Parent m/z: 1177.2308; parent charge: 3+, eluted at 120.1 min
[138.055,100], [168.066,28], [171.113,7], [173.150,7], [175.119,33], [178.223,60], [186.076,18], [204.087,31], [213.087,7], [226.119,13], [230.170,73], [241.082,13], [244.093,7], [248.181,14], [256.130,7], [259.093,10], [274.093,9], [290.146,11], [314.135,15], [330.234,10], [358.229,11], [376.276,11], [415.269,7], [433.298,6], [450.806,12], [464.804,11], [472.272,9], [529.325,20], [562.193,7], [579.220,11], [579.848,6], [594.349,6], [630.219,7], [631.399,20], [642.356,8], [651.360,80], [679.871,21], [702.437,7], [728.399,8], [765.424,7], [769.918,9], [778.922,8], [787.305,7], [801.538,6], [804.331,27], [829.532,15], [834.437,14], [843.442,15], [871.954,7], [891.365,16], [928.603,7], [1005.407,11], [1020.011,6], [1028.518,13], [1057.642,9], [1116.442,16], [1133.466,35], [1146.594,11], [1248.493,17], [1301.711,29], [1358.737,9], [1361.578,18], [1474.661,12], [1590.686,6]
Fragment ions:
| m/z | ion |
|---|---|
| 175.119 | y1 |
| 290.146 | y2 |
| 579.220 | y4 |
| 804.331 | y6 |
| 891.365 | y7 |
| 1005.407 | y8 |
| 1133.466 | y9 |
| 1248.493 | y10 |
| 1361.578 | y11 |
| 1474.661 | y12 |
| 358.229 | b1 |
| 472.272 | b2 |
| 829.532 | b3 |
| 415.269 | b3++ |
| 928.603 | b4 |
| 464.804 | b4++ |
| 1057.642 | b5 |
| 529.325 | b5++ |
| 1301.711 | b7 |
| 651.360 | b7++ |
| 1358.737 | b8 |
| 679.871 | b8++ |
| 728.399 | b9++ |
| 778.922 | b10++ |
| 843.442 | b11++ |
| 871.954 | b12++ |
| 1028.518 | b15++ |
| 562.193 | y4-NH3 |
| 787.305 | y6-NH3 |
| 1116.442 | y9-NH3 |
| 642.356 | b7-H2O++ |
| 769.918 | b10-H2O++ |
| 834.437 | b11-H2O++ |
| 1020.011 | b15-NH3++ |
| 330.234 | a1 |
| 801.538 | a3 |
| 226.119 | int(PQ) |
| 241.082 | int(EE-H2O) |
| 244.093 | int(DQ) |
| 256.130 | int(GPT) |
| 259.093 | int(EE) |
| 314.135 | int(PTD) |
| 630.219 | int(PQC[Carbamidomethyl]ED) |
| 230.170 | tag ion |
Candidate sequences:
- [TMT6plex]-QNK[TMT6plex]VEEDGPTEGPTDILDQNSPQC[Carbamidomethyl]EDR (very strong, 99%)
PTMs: a TMT 6/10/11-plex tag on the N-terminus, a TMT 6/10/11-plex tag on K3 and carbamidomethylation on C24
Molecular formula: C139[13C]8H235N39[15N]2O57S
Theoretical neutral mass: 3528.6680 Da
Precursor mass error: +0.7 ppm
Share of listed intensity explained: 65%
Bonds covered: 21 of 26
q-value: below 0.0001
Organism: Mus musculus
Order not shown by the fragments: E6-D7, P13-D15, P22-Q23, C24-E25

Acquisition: Origin (species): Mus musculus. Conditions of this sample: strain: mouse embryonic fibroblasts; material: cells; medium: 25 mM glucose medium; extract: Fe-NTA phosphopeptide enrichment; mixed genotypes: IRE1 knockout and IRE1 knockout with IRE1-HA re-expression. The protease used was trypsin. Mass spectrometer Orbitrap Fusion Lumos, fragmentation HCD.